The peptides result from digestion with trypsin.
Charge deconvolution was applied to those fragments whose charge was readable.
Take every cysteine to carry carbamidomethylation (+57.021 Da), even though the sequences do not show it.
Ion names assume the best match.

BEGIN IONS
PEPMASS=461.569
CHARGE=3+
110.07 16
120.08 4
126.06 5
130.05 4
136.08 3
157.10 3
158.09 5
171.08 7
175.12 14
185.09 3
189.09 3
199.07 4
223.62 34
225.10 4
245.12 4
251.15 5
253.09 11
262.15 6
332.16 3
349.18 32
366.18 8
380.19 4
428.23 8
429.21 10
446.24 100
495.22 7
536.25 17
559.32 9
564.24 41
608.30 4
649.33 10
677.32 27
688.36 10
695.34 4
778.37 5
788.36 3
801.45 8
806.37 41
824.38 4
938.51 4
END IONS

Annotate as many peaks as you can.
446.24 = y4 | 564.24 = b5-H2O | 806.37 = b7-H2O | 223.62 = y4++ | 349.18 = y3 | 677.32 = b6-H2O | 110.07 = imm H | 175.12 = y1 | 253.09 = int(DH) | 688.36 = y6 | 429.21 = y4-NH3 | 559.32 = y5 | 801.45 = y7 | 366.18 = int(IDH) | 428.23 = y4-H2O | 495.22 = int(DHLE) | 262.15 = y2 | 251.15 = int(HL) | 158.09 = y1-NH3 | 380.19 = int(HLE) | 938.51 = y8 | 225.10 = int(DH-CO) | 695.34 = b6 | 199.07 = b2-H2O | 245.12 = y2-NH3 | 824.38 = b7 | 332.16 = y3-NH3 | 189.09 = a2 | 185.09 = int(PS) | 157.10 = int(PS-CO)

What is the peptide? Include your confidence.
  ESIDHLEIPSSR (99%)

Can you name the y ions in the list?
y1, y2, y3, y4, y5, y6, y7 and y8.